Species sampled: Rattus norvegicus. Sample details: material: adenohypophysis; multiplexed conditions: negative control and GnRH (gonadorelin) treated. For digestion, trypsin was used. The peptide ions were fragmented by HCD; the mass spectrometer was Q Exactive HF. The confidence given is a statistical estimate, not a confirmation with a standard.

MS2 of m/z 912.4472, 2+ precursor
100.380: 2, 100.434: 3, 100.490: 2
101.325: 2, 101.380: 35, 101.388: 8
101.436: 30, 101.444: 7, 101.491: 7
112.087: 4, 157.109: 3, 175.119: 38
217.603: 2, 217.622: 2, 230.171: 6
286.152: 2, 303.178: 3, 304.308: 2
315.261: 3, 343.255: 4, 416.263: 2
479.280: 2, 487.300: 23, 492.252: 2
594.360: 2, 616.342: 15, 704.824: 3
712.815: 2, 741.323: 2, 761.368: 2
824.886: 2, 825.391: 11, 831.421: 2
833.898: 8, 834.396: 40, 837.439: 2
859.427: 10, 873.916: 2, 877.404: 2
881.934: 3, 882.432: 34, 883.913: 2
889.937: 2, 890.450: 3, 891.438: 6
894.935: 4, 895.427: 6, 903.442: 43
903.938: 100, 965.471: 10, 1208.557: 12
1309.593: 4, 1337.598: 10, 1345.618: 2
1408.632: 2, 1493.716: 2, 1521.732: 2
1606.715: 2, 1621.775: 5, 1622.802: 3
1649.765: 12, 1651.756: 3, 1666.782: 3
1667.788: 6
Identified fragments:
ion	m/z
y1+ +R	175.119
y2+ +Q	303.178
y3+ +L	416.263
y4+ +A	487.300
y5+ +E	616.342
y8+ +YGE	965.471
y13++	712.815
y14++ +G	741.323
b1+ +[+229.1629]-I	343.255
b4+ +GGH	594.360
b7+ +GGE[+21.9819]	859.427
b10+ +YGE	1208.557
b11+ +E	1337.598
b12+ +A	1408.632
b12++	704.824
b13+ +L	1521.732
b13++	761.368
b14+ +Q	1649.765
b14++	825.391
y1-H2O+	157.109
y2-NH3+	286.152
a1+	315.261
a13+	1493.716
a14+	1621.775
precursor-H2O++	903.442
precursor-NH3++	903.938
imm R-NH3	112.087
tag ion	230.171
Likeliest peptide: [+229.1629]-IGGHGGEYGEEALQR with a sodium ion in place of a proton (+21.982 Da); the site is not settled (probable, 90%)
Neutral mass: 1822.880 Da